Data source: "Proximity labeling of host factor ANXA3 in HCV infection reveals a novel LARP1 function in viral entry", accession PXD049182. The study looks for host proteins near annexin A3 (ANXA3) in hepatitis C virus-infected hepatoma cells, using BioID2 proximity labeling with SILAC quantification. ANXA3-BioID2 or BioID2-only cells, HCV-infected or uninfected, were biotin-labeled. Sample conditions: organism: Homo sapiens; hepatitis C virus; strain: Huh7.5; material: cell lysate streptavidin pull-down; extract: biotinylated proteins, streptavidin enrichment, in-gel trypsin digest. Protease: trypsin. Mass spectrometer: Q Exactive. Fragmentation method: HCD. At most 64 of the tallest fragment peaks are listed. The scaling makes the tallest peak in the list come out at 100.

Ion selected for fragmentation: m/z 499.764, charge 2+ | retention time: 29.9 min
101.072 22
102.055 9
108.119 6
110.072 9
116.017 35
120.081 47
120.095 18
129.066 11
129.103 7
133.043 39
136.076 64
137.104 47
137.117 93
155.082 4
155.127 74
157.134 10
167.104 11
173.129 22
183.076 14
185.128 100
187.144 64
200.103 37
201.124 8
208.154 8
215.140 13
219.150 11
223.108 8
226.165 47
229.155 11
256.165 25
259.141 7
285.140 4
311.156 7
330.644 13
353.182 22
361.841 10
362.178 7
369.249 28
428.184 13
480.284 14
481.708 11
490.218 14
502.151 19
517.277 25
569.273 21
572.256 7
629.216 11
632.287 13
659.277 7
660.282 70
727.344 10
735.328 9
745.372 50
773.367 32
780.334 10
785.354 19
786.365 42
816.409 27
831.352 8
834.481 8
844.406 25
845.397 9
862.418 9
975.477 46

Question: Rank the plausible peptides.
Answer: R[Label:13C(6)15N(4)]GEFC[Carbamidomethyl]IAK[Label:13C(6)15N(2)] 95%

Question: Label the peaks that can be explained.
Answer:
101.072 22 ?
102.055 9 E immonium
108.119 6 ?
110.072 9 ?
116.017 35 ?
120.081 47 F immonium
120.095 18 ?
129.066 11 ?
129.103 7 ?
133.043 39 C(cam) immonium
136.076 64 ?
137.104 47 ?
137.117 93 y1-H2O
155.082 4 ?
155.127 74 y1
157.134 10 ?
167.104 11 ?
173.129 22 ?
183.076 14 ?
185.128 100 ?
187.144 64 ?
200.103 37 ?
201.124 8 ?
208.154 8 y2-H2O
215.140 13 ?
219.150 11 ?
223.108 8 ?
226.165 47 y2
229.155 11 ?
256.165 25 ?
259.141 7 ?
285.140 4 ?
311.156 7 ?
330.644 13 b5++
353.182 22 b3
361.841 10 ?
362.178 7 ?
369.249 28 ?
428.184 13 ?
480.284 14 ?
481.708 11 ?
490.218 14 ?
502.151 19 ?
517.277 25 ?
569.273 21 ?
572.256 7 ?
629.216 11 ?
632.287 13 a5
659.277 7 ?
660.282 70 b5
727.344 10 ?
735.328 9 ?
745.372 50 a6
773.367 32 b6
780.334 10 ?
785.354 19 ?
786.365 42 ?
816.409 27 a7
831.352 8 ?
834.481 8 ?
844.406 25 b7
845.397 9 ?
862.418 9 ?
975.477 46 ?

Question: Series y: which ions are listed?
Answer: y1 and y2.

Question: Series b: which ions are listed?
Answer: b3, b5, b6 and b7.